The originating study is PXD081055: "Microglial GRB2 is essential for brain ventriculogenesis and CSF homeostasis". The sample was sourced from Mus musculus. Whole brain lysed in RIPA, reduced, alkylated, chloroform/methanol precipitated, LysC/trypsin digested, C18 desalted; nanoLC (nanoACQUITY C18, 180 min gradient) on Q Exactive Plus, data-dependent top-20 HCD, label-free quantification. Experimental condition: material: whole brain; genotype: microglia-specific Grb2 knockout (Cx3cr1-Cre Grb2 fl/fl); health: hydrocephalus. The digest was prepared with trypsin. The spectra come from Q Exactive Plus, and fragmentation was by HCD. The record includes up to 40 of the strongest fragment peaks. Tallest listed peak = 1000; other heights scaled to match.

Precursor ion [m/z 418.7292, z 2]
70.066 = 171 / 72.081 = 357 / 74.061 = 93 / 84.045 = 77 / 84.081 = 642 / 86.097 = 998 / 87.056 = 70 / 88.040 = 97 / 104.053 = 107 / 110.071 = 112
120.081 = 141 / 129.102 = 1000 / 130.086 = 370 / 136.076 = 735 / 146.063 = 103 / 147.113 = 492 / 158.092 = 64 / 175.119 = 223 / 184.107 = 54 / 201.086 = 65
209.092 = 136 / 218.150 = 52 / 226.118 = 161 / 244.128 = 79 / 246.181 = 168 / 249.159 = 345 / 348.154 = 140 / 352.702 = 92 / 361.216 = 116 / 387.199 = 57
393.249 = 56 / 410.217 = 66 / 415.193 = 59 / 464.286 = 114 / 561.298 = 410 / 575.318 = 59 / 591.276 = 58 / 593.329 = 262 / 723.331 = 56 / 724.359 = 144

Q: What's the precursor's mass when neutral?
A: By the relation M = (m/z − 1.00728) × 2, M is 835.444 Da.

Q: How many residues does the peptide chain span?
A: 7 residues in total.

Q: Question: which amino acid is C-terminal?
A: K, lysine.

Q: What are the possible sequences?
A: DKEAFVK 99%

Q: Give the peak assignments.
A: y1 (147.113), y2 (246.181), y3 (393.249), y4 (464.286), y5 (593.329), y6^2+ (361.216), b2 (244.128), b5 (591.276), y1-H2O (129.102), y1-NH3 (130.086), y5-H2O (575.318), y6-NH3^2+ (352.702), b2-H2O (226.118), a1 (88.040), parent-NH3^2+ (410.217), internal EAF (348.154), Imm-V (72.081), Imm-E-H2O (84.045), Imm-K-NH3 (84.081), Imm-F (120.081)

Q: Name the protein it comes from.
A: NADP-dependent malic enzyme, mitochondrial (Me3, Q8BMF3), residues 570 to 576.

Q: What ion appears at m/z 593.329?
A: m/z: 593.329 | Ion: y5 | Description: the last 5 residues (EAFVK), charge 1+

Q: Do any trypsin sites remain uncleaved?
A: Yes, 1; the enzyme did not cut after K2.